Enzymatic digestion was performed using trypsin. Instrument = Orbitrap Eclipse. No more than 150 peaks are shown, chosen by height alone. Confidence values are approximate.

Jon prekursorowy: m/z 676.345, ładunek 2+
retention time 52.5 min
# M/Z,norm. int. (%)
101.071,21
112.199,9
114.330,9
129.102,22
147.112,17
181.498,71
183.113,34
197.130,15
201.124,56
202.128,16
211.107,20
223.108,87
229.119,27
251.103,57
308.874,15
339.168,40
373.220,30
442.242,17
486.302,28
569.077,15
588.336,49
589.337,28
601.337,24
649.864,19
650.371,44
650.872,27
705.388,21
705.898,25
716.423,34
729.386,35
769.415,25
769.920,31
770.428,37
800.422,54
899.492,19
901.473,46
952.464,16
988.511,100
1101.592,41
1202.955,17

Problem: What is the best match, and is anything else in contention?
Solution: SYLSTAQDLPTR
Chance of being right: 0.99
Competing matches: -

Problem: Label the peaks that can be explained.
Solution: y3 at 373.22 | y4 at 486.30 | y5 at 601.34 | y6 at 729.39 | y7 at 800.42 | y8 at 901.47 | y9 at 988.51 | y10 at 1101.59 | b2 at 251.10 | y8-H2O(2+) at 442.24 | a2 at 223.11 | int LS-H2O at 183.11 | int LS at 201.12 | int DL at 229.12 | imm. Q at 101.07 | int LS+i at 202.13

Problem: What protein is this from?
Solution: Apicomplexan specific, related protein (TGME49_223790, S8G5H2), residues 160 to 171.

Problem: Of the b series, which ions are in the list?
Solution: b2.